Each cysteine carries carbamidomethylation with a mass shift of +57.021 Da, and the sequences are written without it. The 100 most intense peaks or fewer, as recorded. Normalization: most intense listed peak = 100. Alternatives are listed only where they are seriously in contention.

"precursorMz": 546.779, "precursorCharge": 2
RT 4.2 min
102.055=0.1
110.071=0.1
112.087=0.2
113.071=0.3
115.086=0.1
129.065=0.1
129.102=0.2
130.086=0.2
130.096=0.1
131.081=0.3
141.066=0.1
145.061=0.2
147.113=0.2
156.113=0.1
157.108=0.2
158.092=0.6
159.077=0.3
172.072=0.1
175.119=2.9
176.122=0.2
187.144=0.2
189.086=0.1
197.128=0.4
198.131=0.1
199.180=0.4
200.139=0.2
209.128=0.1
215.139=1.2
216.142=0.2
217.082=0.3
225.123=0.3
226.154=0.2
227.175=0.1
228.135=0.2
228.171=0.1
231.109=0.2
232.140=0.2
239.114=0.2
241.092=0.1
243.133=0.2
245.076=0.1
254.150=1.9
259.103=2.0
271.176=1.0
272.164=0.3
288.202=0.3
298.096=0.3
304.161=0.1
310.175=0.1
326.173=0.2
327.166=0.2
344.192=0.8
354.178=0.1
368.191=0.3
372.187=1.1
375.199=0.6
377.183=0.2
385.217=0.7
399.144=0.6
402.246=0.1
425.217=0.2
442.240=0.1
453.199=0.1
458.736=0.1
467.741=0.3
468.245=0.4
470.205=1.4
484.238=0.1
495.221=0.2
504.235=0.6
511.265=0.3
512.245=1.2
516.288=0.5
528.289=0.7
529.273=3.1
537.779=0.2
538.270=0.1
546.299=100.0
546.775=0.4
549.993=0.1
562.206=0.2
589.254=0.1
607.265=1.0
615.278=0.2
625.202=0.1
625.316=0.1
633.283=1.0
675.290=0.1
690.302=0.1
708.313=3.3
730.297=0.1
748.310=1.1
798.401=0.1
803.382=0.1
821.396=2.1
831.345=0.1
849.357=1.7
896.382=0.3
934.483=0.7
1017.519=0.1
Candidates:
- GTLITHCYK (high)
Modified residues: only the fixed ones
Formula: C48H77N13O14S
Calculated monoisotopic mass: 1091.5434 Da
Matched intensity: 10%
Bonds covered: 7 of 8
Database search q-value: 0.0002
Peak labels: imm(H) (110.071) | y1-H2O (129.102) | y1-NH3 (130.086) | a2 (131.081) | b2-H2O (141.066) | y1 (147.113) | b2 (159.077) | b3-H2O (254.150) | y2 (310.175) | internal THC (399.144) | y7-H2O^2 (458.736) | y7^2 (467.741) | y3 (470.205) | parent-H2O^2 (537.779) | parent-NH3^2 (538.270) | parent^2 (546.775) | internal THCY (562.206) | y4-H2O (589.254) | y4 (607.265) | y5-H2O (690.302) | y5 (708.313) | y6-H2O (803.382) | y6 (821.396) | y7 (934.483) | y8-H2O (1017.519)

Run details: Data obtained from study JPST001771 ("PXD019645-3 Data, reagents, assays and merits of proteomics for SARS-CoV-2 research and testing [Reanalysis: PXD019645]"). Sample conditions: material: cells. Cleavage enzyme: trypsin. Instrument for these spectra: Orbitrap Fusion Lumos.